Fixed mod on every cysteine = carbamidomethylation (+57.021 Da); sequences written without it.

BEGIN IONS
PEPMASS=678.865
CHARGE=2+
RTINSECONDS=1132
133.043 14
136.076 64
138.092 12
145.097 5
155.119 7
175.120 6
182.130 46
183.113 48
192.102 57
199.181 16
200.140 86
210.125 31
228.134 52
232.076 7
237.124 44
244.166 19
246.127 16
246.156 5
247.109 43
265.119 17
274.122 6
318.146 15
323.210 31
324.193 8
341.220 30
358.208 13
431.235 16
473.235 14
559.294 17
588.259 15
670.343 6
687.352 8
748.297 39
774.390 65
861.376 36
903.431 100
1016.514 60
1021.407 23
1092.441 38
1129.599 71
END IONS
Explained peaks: 903.43 y8, 200.14 a2, 1129.60 y10, 774.39 y7, 1016.51 y9, 228.13 b2, 210.13 b2-H2O, 323.21 b3-H2O, 341.22 b3, 559.29 y5, 431.24 y4, 687.35 y6, 324.19 b3-NH3, 175.12 y1, 246.16 y2
Possible identities:
  QVLIESQQANAR, probability 99%
Modifications: none; Explained intensity: 49%; Bond coverage: 9 of 11; Organism: Sordaria macrospora; Observed mass: 1355.715 Da; Stretches of unproven order: Q1-V2, A9-N10

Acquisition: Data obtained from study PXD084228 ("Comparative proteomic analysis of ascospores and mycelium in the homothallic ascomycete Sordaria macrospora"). Organism(s): Sordaria macrospora. The study compares the proteomes of wild-type Sordaria macrospora sexual spores (ascospores) and vegetative mycelium to understand spore stress resistance. Three biological replicates per stage were analysed by label-free quantitative LC-MS after gel fractionation of each sample. Conditions of this sample: genotype: wild type; medium: SWG medium. The peptides result from digestion with trypsin. Acquisition: HCD on Q Exactive HF.